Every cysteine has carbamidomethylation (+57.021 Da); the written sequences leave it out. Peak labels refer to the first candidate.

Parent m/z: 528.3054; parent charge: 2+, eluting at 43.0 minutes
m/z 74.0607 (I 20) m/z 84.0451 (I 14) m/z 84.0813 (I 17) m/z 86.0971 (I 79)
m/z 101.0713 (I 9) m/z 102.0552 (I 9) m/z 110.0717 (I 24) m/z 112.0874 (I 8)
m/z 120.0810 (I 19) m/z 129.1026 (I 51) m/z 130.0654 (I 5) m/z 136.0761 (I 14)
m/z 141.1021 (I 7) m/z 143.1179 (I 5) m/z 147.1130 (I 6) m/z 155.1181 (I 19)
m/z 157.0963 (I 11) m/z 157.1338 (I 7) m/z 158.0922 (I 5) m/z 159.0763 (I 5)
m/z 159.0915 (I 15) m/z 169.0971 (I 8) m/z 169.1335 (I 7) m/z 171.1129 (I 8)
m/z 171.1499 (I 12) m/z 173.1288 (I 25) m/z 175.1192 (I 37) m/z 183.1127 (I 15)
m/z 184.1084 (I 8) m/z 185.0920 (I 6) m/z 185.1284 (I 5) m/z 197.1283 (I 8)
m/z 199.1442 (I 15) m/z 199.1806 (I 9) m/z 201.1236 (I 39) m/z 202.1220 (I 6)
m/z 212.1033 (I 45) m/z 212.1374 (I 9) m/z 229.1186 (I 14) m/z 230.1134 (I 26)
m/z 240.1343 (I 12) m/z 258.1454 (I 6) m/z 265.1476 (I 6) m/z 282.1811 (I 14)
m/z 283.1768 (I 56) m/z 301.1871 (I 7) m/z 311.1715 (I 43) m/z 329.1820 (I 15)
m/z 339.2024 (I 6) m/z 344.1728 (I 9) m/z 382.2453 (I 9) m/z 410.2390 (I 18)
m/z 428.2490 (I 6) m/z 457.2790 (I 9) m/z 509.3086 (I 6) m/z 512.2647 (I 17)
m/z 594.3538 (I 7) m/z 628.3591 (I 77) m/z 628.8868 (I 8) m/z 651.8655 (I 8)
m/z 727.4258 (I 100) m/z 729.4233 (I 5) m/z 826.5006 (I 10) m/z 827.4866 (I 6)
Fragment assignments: 175.1192 (y1 +R), 628.3591 (y5), 727.4258 (y6 +V), 826.5006 (y7 +V), 230.1134 (b3 +AGT), 329.1820 (b4 +V), 428.2490 (b5 +V), 158.0922 (y1-NH3), 344.1728 (y2-NH3), 512.2647 (y4-NH3), 212.1033 (b3-H2O), 311.1715 (b4-H2O), 410.2390 (b5-H2O), 509.3086 (b6-H2O), 101.0713 (a2), 202.1220 (a3), 301.1871 (a4), 240.1343 (internal GTV-H2O), 258.1454 (internal GTV), 74.0607 (imm T), 112.0874 (imm R-NH3), 159.0915 (imm W)
Best hit: AGTVVVPAWR
ID confidence: 90%
Other contenders: nothing close
Mods: none | Elemental formula: C49H78N14O12 | Calculated mass: 1054.5924 Da | Error: +3.7 ppm | Bonds covered: 4 of 9 | Precursor neutral mass: 1054.596 Da

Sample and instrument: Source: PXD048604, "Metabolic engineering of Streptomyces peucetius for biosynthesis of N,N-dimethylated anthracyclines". The sample was sourced from Streptomyces peucetius subsp. caesius. Digestion protease: trypsin. Acquired on Q Exactive HF with HCD.